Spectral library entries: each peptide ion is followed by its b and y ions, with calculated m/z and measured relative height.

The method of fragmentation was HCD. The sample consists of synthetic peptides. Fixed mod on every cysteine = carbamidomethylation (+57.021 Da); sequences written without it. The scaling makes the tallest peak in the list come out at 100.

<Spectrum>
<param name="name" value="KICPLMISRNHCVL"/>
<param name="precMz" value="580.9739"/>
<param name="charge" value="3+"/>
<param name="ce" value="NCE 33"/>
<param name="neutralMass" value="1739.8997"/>
<mz_array>1339.70 1242.64 1129.56 998.52 885.44 806.91 805.41 798.40 755.88 750.37 743.39 675.86 670.35 612.35 607.33 565.28 550.31 402.22 391.20 242.19 231.17 132.10</mz_array>
<intensity_array>6.1 3.0 12.1 18.2 24.2 12.1 6.1 6.1 27.3 42.4 15.1 100.0 42.4 18.2 18.2 6.1 6.1 24.2 15.1 21.2 27.3 45.5</intensity_array>
<assignment>"y11+" "y10+" "y9+" "y8+" "y7+" "y13++" "b13++" "y6+" "b12++" "y12++" "b6+" "b11++" "y11++" "b5+" "b10++" "y9++" "b9++" "b3+" "y3+" "b2+" "y2+" "y1+"</assignment>
</Spectrum>

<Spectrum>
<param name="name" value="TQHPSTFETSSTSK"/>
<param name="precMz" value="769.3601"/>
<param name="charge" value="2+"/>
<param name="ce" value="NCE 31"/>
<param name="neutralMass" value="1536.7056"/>
<mz_array>1308.61 1171.55 1074.49 987.46 886.42 739.35 654.81 610.30 586.28 367.17 234.14 230.11 147.11</mz_array>
<intensity_array>11.0 100.0 9.0 3.0 4.0 3.0 47.0 5.0 7.0 85.0 5.0 10.0 4.0</intensity_array>
<assignment>"y12+" "y11+" "y10+" "y9+" "y8+" "y7+" "y12++" "y6+" "y11++" "b3+" "y2+" "b2+" "y1+"</assignment>
</Spectrum>

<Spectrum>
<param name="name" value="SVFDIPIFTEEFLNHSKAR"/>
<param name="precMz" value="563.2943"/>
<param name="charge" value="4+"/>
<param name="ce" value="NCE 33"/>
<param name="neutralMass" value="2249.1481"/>
<mz_array>1478.74 1331.67 1230.62 1101.58 972.54 901.48 844.94 825.47 796.41 772.42 739.87 712.38 666.34 659.34 615.81 598.34 563.63 562.29 551.29 486.77 461.28 449.20 413.24 374.25 356.70 299.67 246.16 187.11 175.12</mz_array>
<intensity_array>5.0 6.0 10.0 12.0 18.0 3.0 69.0 23.0 23.0 6.0 100.0 35.0 68.0 11.0 37.0 18.0 25.0 18.0 23.0 21.0 24.0 27.0 9.0 6.0 8.0 5.0 7.0 41.0 11.0</intensity_array>
<assignment>"y12+" "y11+" "y10+" "y9+" "y8+" "y15++" "y14++" "y7+" "y13++" "b7+" "y12++" "y6+" "y11++" "b6+" "y10++" "y5+" "y14+++" "b5+" "y9++" "y8++" "y4+" "b4+" "y7++" "y3+" "y6++" "y5++" "y2+" "b2+" "y1+"</assignment>
</Spectrum>

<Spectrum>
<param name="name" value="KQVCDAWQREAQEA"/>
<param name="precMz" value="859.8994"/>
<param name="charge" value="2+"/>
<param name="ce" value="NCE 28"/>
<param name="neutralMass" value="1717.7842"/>
<mz_array>1462.64 1363.57 1203.54 1088.51 1017.47 1016.46 888.40 831.40 815.38 795.85 750.85 703.34 702.32 686.82 651.31 631.29 516.26 356.23 347.16 257.16</mz_array>
<intensity_array>35.0 33.0 20.0 62.0 41.0 14.0 27.0 24.0 100.0 12.0 70.0 39.0 14.0 32.0 11.0 38.0 8.0 33.0 14.0 25.0</intensity_array>
<assignment>"y12+" "y11+" "y10+" "y9+" "y8+" "b8+" "b7+" "y7+" "b13++" "y13++" "b12++" "y6+" "b6+" "b11++" "b10++" "b5+" "b4+" "b3+" "y3+" "b2+"</assignment>
</Spectrum>

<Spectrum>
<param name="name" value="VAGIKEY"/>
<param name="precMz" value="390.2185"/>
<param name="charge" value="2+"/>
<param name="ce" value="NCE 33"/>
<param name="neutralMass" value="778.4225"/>
<mz_array>680.36 609.32 598.36 552.30 439.22 311.12 228.13 182.08 171.11</mz_array>
<intensity_array>39.0 31.0 2.0 7.0 100.0 5.0 10.0 27.0 54.0</intensity_array>
<assignment>"y6+" "y5+" "b6+" "y4+" "y3+" "y2+" "b3+" "y1+" "b2+"</assignment>
</Spectrum>

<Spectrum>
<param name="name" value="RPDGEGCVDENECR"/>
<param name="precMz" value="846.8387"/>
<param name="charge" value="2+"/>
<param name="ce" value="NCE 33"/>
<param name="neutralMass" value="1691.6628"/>
<mz_array>1536.57 1518.56 1439.52 1358.53 1324.49 1267.47 1229.49 1138.43 1115.44 986.40 921.37 871.37 822.30 772.30 768.79 707.28 612.27 578.24 555.25 464.19 436.19 369.19 335.15 254.16 175.12</mz_array>
<intensity_array>12.0 3.0 15.0 17.0 63.0 3.0 5.0 12.0 13.0 52.0 2.0 8.0 5.0 6.0 8.0 64.0 3.0 19.0 12.0 2.0 2.0 100.0 52.0 41.0 20.0</intensity_array>
<assignment>"y13+" "b13+" "y12+" "b12+" "y11+" "y10+" "b11+" "y9+" "b10+" "b9+" "y7+" "b8+" "y6+" "b7+" "y13++" "y5+" "b6+" "y4+" "b5+" "y3+" "b8++" "b3+" "y2+" "b2+" "y1+"</assignment>
</Spectrum>

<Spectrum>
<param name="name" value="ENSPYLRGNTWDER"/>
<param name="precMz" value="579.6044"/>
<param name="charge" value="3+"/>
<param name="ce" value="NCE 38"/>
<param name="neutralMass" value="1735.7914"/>
<mz_array>877.38 820.36 804.38 747.36 706.32 703.84 655.32 605.27 573.79 517.24 419.19 304.16 244.09 175.12</mz_array>
<intensity_array>12.0 3.0 3.0 18.0 5.0 51.0 40.0 9.0 22.0 8.0 12.0 100.0 10.0 37.0</intensity_array>
<assignment>"y7+" "y6+" "y13++" "y12++" "y5+" "y11++" "y10++" "y4+" "y9++" "y8++" "y3+" "y2+" "b2+" "y1+"</assignment>
</Spectrum>

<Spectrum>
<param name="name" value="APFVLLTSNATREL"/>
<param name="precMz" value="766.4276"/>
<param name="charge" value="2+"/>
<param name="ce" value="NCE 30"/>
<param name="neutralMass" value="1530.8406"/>
<mz_array>1363.76 1271.71 1216.69 1117.62 1014.56 1004.54 891.45 790.41 742.45 730.91 703.37 700.88 682.38 641.40 636.36 589.33 528.32 518.29 417.25 415.23 316.17 169.10</mz_array>
<intensity_array>18.0 1.0 26.0 89.0 2.0 95.0 100.0 44.0 3.0 7.0 15.0 5.0 1.0 14.0 3.0 8.0 40.0 10.0 7.0 54.0 62.0 32.0</intensity_array>
<assignment>"y12+" "b12+" "y11+" "y10+" "b10+" "y9+" "y8+" "y7+" "b7+" "y13++" "y6+" "b13++" "y12++" "b6+" "b12++" "y5+" "b5+" "y4+" "y3+" "b4+" "b3+" "b2+"</assignment>
</Spectrum>

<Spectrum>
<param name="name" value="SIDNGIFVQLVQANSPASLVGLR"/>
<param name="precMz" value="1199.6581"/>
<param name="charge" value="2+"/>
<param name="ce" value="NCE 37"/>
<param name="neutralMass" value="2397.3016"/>
<mz_array>1799.02 1651.95 1552.88 1424.82 1311.74 1212.67 1087.58 1084.61 1013.57 974.49 899.53 846.44 812.50 747.37 715.45 644.41 600.30 557.38 487.21 444.29 430.19 345.22 316.15 288.20 201.12 175.12</mz_array>
<intensity_array>33.0 31.0 58.0 57.0 82.0 100.0 3.0 74.0 54.0 3.0 41.0 5.0 68.0 4.0 4.0 18.0 9.0 13.0 42.0 27.0 3.0 48.0 9.0 8.0 16.0 50.0</intensity_array>
<assignment>"y17+" "y16+" "y15+" "y14+" "y13+" "y12+" "b10+" "y11+" "y10+" "b9+" "y9+" "b8+" "y8+" "b7+" "y7+" "y6+" "b6+" "y5+" "b5+" "y4+" "b4+" "y3+" "b3+" "y2+" "b2+" "y1+"</assignment>
</Spectrum>

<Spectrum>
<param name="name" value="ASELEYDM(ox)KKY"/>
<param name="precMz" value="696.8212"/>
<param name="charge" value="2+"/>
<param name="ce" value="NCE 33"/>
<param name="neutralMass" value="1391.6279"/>
<mz_array>1321.60 1234.57 1105.52 992.44 863.40 808.34 700.33 661.30 617.79 606.28 585.31 553.27 530.25 496.72 438.27 432.20 401.20 310.18 288.12 182.08 159.08</mz_array>
<intensity_array>1.9 7.4 27.8 53.7 55.6 1.9 33.3 25.9 14.8 3.7 35.2 33.3 13.0 7.4 31.5 9.3 25.9 44.4 100.0 11.1 53.7</intensity_array>
<assignment>"y10+" "y9+" "y8+" "y7+" "y6+" "b7+" "y5+" "y10++" "y9++" "b10++" "y4+" "y8++" "b5+" "y7++" "y3+" "y6++" "b4+" "y2+" "b3+" "y1+" "b2+"</assignment>
</Spectrum>

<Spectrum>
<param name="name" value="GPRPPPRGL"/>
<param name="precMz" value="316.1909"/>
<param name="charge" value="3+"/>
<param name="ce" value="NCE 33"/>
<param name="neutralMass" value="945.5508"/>
<mz_array>636.38 539.33 445.27 442.28 408.24 396.75 345.22 318.70 311.18 270.17 204.62 189.12 156.09 155.08 132.10</mz_array>
<intensity_array>10.0 21.0 4.0 100.0 23.0 8.0 12.0 2.0 100.0 3.0 8.0 1.0 37.0 6.0 2.0</intensity_array>
<assignment>"y6+" "y5+" "y8++" "y4+" "b4+" "y7++" "y3+" "y6++" "b3+" "y5++" "b4++" "y2+" "b3++" "b2+" "y1+"</assignment>
</Spectrum>